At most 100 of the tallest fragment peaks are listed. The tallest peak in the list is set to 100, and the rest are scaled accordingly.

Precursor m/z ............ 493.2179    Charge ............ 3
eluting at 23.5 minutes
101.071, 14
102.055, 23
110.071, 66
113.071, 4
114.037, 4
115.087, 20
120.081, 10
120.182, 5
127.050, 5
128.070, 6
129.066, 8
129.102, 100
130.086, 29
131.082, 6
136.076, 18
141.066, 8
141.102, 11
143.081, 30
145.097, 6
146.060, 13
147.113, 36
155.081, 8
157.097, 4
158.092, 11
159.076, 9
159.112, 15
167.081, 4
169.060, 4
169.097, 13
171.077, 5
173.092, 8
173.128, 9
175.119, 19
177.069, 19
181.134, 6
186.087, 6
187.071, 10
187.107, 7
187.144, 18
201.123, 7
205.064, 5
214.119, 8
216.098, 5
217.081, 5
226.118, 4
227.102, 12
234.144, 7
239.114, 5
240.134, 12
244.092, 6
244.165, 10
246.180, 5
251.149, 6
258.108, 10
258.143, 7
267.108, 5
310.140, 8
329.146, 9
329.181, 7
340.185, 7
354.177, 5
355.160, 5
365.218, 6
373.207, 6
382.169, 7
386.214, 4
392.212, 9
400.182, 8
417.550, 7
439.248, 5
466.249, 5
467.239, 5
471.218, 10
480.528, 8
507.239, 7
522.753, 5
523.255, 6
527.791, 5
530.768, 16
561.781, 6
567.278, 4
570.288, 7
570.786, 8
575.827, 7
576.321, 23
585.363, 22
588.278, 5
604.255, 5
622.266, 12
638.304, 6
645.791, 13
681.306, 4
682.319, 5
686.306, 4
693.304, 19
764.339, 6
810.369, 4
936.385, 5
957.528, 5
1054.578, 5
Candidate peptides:
1. AAAADAAGDAADN(+0.98)GTSK - 0.99
PTMs: deamidation on N13 | Calculated monoisotopic mass: 1476.6328 Da | Mass error: -0.7 ppm | Backbone bonds with an ion: 12 of 16 | Protein match: Bacchus (Bacc, Q9VQF7) | Protein positions: 40-56 | Protein's organism: Drosophila melanogaster | Observed mass: 1476.632 Da | Order taken from the database: A4-D5, G8-D9, G14-T15
Annotated peaks: 115.087 [a2], 129.102 [y1-H2O], 130.086 [y1-NH3], 143.081 [b2], 147.113 [y1], 214.119 [b3], 234.144 [y2], 244.092 [int(AGD)], 258.108 [int(AAD)], 329.146 [int(AAAD)], 382.169 [b5-H2O], 392.212 [y4], 400.182 [b5], 471.218 [b6], 507.239 [y5], 604.255 [y6-H2O], 622.266 [y6], 693.304 [y7], 764.339 [y8], 936.385 [y10]

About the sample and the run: The sample is from Drosophila melanogaster. The digestion used trypsin. Instrument: Q Exactive (fragmentation by HCD).